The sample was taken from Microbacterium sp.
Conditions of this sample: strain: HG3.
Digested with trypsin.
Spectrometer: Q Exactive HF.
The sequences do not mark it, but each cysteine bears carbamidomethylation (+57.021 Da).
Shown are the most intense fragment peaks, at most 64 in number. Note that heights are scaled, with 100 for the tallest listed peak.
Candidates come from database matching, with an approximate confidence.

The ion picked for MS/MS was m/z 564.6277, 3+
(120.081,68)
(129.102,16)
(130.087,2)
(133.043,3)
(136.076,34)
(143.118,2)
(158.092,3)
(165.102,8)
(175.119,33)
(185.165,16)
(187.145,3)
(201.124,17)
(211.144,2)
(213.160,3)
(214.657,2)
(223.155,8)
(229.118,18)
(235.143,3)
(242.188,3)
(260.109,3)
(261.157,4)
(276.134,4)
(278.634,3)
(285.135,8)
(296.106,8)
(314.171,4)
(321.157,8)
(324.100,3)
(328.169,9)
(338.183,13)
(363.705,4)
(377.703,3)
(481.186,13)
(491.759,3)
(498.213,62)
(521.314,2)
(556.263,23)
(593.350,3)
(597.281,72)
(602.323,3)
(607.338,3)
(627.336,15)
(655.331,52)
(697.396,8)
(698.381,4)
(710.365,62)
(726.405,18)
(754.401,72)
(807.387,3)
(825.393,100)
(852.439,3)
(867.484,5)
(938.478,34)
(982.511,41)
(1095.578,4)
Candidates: {"FHRDVVIDLVCYR": "99%"}
Chemical formula: C76H118N22O20S
Error: -0.0 ppm
Neutral mass: 1690.861 Da
Order not shown by the fragments: F1-H2, R3-D4
Fragment annotation:
- 175.119: y1
- 338.183: y2
- 498.213: y3
- 597.281: y4
- 710.365: y5
- 825.393: y6
- 938.478: y7
- 285.135: b2
- 556.263: b4
- 278.634: b4++
- 655.331: b5
- 328.169: b5++
- 754.401: b6
- 377.703: b6++
- 867.484: b7
- 982.511: b8
- 491.759: b8++
- 158.092: y1-NH3
- 321.157: y2-NH3
- 481.186: y3-NH3
- 807.387: y6-H2O
- 627.336: a5
- 726.405: a6
- 185.165: int. VI-CO
- 201.124: int. ID-CO
- 213.160: int. VI
- 229.118: int. ID
- 296.106: int. CY-CO
- 314.171: int. DVV
- 324.100: int. CY
- 120.081: imm(F)
- 133.043: imm(C(cam))
- 136.076: imm(Y)